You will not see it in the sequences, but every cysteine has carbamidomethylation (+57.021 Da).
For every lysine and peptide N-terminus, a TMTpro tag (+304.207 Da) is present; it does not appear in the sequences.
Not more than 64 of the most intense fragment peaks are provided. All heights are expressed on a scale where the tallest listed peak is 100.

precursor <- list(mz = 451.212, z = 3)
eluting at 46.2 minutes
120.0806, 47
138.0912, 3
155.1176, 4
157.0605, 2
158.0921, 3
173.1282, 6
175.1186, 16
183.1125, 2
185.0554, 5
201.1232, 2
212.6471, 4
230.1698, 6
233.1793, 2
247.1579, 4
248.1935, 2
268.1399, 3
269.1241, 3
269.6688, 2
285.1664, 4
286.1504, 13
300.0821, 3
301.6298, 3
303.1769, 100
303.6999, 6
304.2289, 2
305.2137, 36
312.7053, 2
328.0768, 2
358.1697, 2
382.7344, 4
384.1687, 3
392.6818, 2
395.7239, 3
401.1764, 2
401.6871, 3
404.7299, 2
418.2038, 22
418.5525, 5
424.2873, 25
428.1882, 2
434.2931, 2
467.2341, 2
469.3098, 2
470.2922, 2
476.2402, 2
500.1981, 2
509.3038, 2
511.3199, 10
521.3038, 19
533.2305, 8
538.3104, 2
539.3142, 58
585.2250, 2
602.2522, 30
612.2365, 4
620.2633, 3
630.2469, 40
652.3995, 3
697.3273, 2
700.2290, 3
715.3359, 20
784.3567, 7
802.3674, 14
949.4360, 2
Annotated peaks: y1 175.12 | y2 303.18 | y3 418.20 | y4 533.23 | y5 700.23 | b2 539.31 | b3 652.40 | y1-NH3 158.09 | y2-H2O 285.17 | y2-NH3 286.15 | y3-NH3 401.18 | y5-H3PO4 602.25 | y5-H3PO4 2+ 301.63 | y6-H3PO4 715.34 | y6-H3PO4 2+ 358.17 | y7-H3PO4 802.37 | y7-H3PO4 2+ 401.69 | b2-H2O 521.30 | a1 424.29 | a2 511.32 | precursor-H3PO4 3+ 418.55 | SL-CO internal 173.13 | SL-H2O internal 183.11 | SL internal 201.12 | imm(F) 120.08 | intact tag 305.21
Proposed sequence: FSLS[+79.9663]DDQR [99%]
Modified residues: phosphorylation on S4
Calculated mass: 1350.6142 Da
Share of listed intensity explained: 75%
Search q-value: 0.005
From protein: Ankyrin repeat domain-containing protein 11 (ANKRD11, Q6UB99)
Protein positions: 831-838
Organism: Homo sapiens
Order not shown by the fragments: F1-S2

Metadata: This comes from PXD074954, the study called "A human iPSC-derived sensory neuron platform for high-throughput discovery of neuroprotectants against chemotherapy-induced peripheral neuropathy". The sample derives from Homo sapiens. The sample: run type: fraction series; extract: Fe-NTA phosphopeptide enrichment; fraction: 4. The proteins were cleaved with trypsin. Note that the data were acquired on Orbitrap Ascend with HCD fragmentation.